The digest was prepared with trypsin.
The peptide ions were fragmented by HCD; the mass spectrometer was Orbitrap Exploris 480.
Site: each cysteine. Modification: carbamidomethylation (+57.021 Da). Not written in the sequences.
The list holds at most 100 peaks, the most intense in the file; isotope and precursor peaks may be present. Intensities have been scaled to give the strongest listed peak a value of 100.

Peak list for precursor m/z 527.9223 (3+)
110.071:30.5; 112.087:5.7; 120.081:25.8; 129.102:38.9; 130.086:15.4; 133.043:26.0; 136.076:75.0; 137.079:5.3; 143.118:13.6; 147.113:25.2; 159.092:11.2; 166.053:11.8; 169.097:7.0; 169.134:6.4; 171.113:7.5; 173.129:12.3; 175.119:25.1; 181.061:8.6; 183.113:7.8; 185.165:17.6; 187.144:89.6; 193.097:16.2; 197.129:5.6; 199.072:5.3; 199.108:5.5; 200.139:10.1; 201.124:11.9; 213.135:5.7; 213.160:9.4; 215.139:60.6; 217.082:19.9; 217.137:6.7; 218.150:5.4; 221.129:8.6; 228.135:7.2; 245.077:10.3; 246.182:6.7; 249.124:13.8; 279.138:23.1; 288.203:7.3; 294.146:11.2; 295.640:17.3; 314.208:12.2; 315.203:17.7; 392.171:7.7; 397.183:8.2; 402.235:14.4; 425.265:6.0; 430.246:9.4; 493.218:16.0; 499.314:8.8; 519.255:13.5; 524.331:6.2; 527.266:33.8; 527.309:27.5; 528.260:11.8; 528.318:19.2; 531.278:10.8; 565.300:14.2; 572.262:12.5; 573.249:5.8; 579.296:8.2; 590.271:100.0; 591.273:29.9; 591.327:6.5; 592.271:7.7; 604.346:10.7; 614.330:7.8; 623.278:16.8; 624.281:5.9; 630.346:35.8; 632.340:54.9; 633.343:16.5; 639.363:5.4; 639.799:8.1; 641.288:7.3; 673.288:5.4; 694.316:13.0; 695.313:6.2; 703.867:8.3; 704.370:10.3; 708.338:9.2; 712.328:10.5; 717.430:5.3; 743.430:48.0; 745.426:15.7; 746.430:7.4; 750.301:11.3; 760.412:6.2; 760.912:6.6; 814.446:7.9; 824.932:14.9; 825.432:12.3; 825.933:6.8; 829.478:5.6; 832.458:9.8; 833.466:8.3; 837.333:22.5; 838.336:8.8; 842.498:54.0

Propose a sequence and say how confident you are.
* KGGFELISCPTCGR, 99%

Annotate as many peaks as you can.
Imm-R-NH3: 112.09
Imm-F: 120.08
Imm-C(cam): 133.04
b2-NH3: 169.10
y1: 175.12
y5 2+: 295.64
y3: 392.17
y4: 493.22
b5: 519.26
y5-H2O: 572.26
y5-NH3: 573.25
y5: 590.27
y5 isotope: 591.27
a6: 604.35
b6-H2O: 614.33
b6: 632.34
b6 isotope: 633.34
a7: 717.43
b7: 745.43
b7 isotope: 746.43
y6: 750.30
b8-H2O: 814.45
b8: 832.46
b8 isotope: 833.47
y7: 837.33
y7 isotope: 838.34
Likely also present: TLVIVESPAK, 2+, precursor 528.82. Ions: y1 147.11, b2 215.14, y2 218.15, b3 314.21, y3 315.20, y4 402.24, y5 531.28, y6 630.35, y7 743.43, y8 842.50